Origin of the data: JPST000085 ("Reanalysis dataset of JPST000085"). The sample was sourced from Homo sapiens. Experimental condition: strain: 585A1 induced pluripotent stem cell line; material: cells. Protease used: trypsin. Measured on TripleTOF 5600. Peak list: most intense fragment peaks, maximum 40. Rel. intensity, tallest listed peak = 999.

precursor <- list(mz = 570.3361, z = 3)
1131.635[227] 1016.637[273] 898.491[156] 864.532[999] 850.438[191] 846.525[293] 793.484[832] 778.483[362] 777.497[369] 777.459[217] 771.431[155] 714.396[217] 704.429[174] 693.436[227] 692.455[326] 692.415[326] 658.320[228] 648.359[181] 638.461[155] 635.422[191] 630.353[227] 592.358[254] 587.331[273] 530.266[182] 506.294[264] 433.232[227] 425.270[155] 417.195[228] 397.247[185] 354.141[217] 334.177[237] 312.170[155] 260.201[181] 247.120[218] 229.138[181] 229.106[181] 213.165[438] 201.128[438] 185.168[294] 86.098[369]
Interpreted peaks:
86.098: imm L/I
185.168: a2
213.165: b2
260.201: y2
397.247: y7++
635.422: y5
714.396: b7-H2O
846.525: y8-H2O
864.532: y8
1016.637: y10-H2O
Match: VLSLFDGIATGYLVLK
Probability: 90%
Other candidates: none close
Elemental formula: C82H133N17O22
Share of listed intensity explained: 31%
Cleavages seen: 5 of 15
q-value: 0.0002
Protein match: DNA (cytosine-5)-methyltransferase 3B (DNMT3B, Q9UBC3)
Protein's organism: Homo sapiens
Order not shown by the fragments: V1-L2, S3-I8, T10-G11, Y12-V14, L15-K16